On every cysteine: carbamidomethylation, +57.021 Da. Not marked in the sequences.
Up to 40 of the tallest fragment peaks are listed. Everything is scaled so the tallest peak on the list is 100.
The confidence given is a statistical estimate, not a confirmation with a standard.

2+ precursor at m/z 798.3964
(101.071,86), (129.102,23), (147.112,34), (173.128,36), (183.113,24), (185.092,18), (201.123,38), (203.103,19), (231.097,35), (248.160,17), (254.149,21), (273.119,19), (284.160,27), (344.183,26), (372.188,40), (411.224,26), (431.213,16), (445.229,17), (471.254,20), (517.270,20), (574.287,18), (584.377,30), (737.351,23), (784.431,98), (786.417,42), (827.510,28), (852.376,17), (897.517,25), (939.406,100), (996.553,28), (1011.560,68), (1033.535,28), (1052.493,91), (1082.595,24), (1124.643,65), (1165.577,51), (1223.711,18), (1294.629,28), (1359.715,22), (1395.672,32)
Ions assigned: y1+ +K 147.112; y2+ +T 248.160; y3+ +Y 411.224; y4+ +Y 574.287; y5+ +Y 737.351; y6+ +D 852.376; y7+ +S 939.406; y8+ +L 1052.493; y9+ +L 1165.577; y10+ +E 1294.629; y11+ +T 1395.672; b2+ +VT 201.123; b4+ +TE 431.213; y1-H2O+ 129.102; b2-H2O+ 183.113; b3-H2O+ 284.160; a2+ 173.128; TT-H2O internal 185.092; TT internal 203.103; TE internal 231.097; TEL internal 344.183; TTEL internal 445.229
Best hit: VTTELLSDYYYTK
Estimated probability: 0.99
Modifications: none | Formula: C74H110N14O25 | Mass error: +1.0 ppm | Matched intensity: 51% | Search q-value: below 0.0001 | Measured neutral mass: 1594.778 Da
Probable second peptide in the scan: VSGQVINLPVVEGQR, 2+, precursor 797.95. Ions: b4+ 372.188; b5+ 471.254; y7+ 784.431; y8+ 897.517; y9+ 1011.560; y10+ 1124.643; y11+ 1223.711

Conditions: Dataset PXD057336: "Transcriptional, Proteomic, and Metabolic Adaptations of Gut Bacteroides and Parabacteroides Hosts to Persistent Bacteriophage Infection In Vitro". For digestion, trypsin was used. Peptides were fragmented with HCD and the spectra were recorded on Orbitrap Exploris 480.